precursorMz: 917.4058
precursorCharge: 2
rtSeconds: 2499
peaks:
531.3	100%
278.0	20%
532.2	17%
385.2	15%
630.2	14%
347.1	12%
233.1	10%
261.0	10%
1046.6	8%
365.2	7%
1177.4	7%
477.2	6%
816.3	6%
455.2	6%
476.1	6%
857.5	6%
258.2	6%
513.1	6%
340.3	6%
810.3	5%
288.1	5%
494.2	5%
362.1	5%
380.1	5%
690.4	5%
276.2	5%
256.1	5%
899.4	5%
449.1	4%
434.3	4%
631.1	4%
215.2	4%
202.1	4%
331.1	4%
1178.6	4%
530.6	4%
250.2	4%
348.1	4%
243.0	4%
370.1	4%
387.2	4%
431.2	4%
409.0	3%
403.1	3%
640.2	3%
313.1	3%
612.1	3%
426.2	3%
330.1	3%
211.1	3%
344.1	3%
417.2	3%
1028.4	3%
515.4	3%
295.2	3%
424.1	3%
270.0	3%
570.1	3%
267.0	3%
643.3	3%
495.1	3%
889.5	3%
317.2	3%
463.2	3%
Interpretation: YNSEYMETWVPSAEK [firm]
Molecular formula: C82H116N18O28S; Error: +2.4 ppm; Share of listed intensity explained: 57%; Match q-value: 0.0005; Protein's organism: Bacillus subtilis; Observed mass: 1832.797 Da; Order not shown by the fragments: Y1-N2, M6-T8, S12-A13, E14-K15
Peak identities: 258.2: y2-18; 261.0: b2-17; 276.2: y2; 278.0: b2; 330.1: y3-17; 347.1: y3 or b3-18; 365.2: b3; 417.2: y4-17; 434.3: y4; 476.1: b4-18; 477.2: b4-17; 494.2: b4; 531.3: y5; 532.2: y5 M+1; 630.2: y6; 631.1: y6 M+1; 640.2: b5-17; 816.3: y7; 1028.4: y9-18; 1177.4: y10; 1178.6: y10 M+1

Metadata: Sample origin: Bacillus subtilis subsp. subtilis NCIB 3610 = ATCC 6051 = DSM 10. Experimental condition: strain: NCIB 3610; material: pellicle biofilm cells; time: 32 h. Digestion of the proteins employed trypsin. Method used for fragmentation: HCD. Fragment m/z values are accurate only to about 0.5.